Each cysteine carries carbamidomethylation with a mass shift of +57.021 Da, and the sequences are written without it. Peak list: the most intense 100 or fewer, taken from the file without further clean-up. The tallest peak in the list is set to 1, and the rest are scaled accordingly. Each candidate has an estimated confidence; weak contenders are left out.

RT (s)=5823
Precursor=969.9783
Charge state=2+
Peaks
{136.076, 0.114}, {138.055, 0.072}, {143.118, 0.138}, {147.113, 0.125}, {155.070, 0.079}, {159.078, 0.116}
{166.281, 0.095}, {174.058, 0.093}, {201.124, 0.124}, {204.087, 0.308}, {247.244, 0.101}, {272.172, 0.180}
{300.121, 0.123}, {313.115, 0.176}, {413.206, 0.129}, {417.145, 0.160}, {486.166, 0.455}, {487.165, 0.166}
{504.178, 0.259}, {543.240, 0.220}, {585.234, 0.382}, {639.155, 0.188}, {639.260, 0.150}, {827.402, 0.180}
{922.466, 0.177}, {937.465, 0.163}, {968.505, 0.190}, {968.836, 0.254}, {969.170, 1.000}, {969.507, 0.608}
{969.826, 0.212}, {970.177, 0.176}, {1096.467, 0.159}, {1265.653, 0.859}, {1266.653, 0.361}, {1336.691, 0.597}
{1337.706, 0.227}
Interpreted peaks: 272.172 (y(2) +PR); 922.466 (y(8)); 1265.653 (y(11) +PFV); 1336.691 (y(12) +A); 174.058 (b(1) +(ac)-M); 417.145 (b(3) +EN); 504.178 (b(4) +S); 486.166 (b(4)-H2O); 585.234 (b(5)-H2O); 159.078 (GT internal); 136.076 (imm. Y); 487.165 (b(4)-H2O isotope); 1266.653 (y(11) isotope)
Proposed sequence: (ac)-MENSVAPFVLYSGTEPR - 90%
PTMs: acetylation on the N-terminus; Chemical formula: C86H131N21O28S; Monoisotopic mass: 1937.9193 Da; Precursor error: +11.7 ppm; Explained intensity: 43%; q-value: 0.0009; Source protein: Kelch repeat and BTB domain-containing protein 11 (Kbtbd11, Q8BNW9)

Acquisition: The sample was sourced from Mus musculus. The sample: material: brain tryptic digest; dose: 100 ng peptide injected. Proteins were digested with trypsin. These are HCD spectra acquired on Q Exactive.